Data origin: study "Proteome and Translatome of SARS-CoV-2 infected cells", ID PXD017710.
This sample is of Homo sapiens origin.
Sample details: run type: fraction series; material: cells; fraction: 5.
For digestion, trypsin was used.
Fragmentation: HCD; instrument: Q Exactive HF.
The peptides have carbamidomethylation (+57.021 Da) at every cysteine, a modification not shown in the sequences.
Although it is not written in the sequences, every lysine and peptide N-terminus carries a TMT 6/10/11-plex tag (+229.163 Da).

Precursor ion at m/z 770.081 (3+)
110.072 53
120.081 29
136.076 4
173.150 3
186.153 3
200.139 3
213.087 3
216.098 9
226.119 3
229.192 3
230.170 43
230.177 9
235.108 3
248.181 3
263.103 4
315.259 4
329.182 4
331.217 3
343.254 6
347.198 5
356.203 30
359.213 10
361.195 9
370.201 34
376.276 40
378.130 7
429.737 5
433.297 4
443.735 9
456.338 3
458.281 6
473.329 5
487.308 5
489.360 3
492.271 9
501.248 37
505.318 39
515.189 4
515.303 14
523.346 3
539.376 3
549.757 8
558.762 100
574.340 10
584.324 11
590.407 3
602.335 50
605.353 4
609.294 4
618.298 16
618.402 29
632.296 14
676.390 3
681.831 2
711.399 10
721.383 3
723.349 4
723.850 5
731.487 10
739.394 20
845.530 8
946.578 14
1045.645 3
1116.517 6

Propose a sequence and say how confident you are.
EVGSHFDDFVTNLIEK
Confidence: 0.99
Not ruled out: none close

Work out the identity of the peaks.
y1 +K = 376.276, y2 +E = 505.318, y3 +I = 618.402, y4 +L = 731.487, y5 +N = 845.530, y6 +T = 946.578, y7 +V = 1045.645, b1 +E = 359.213, b2 +V = 458.281, b3 +G = 515.303, b4 +S = 602.335, b5 +H = 739.394, b5^2 = 370.201, b6^2 +F = 443.735, b7^2 +D = 501.248, b8 +D = 1116.517, b8^2 = 558.762, b9^2 +F = 632.296, b10^2 +V = 681.831, b4-18 = 584.324, b5-18 = 721.383, b5-18^2 = 361.195, b8-18^2 = 549.757, b11-18^2 = 723.349, a1 = 331.217, a3 = 487.308, a4 = 574.340, a5 = 711.399, internal TN = 216.098, internal FD-28 = 235.108, internal FD = 263.103, internal TNL = 329.182, internal FDD = 378.130, internal HFDD = 515.189, immonium H = 110.072, immonium F = 120.081, intact tag = 230.170, b11-18^2+i = 723.850

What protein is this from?
Sterol O-acyltransferase 1 (SOAT1, P35610), residues 68 to 83.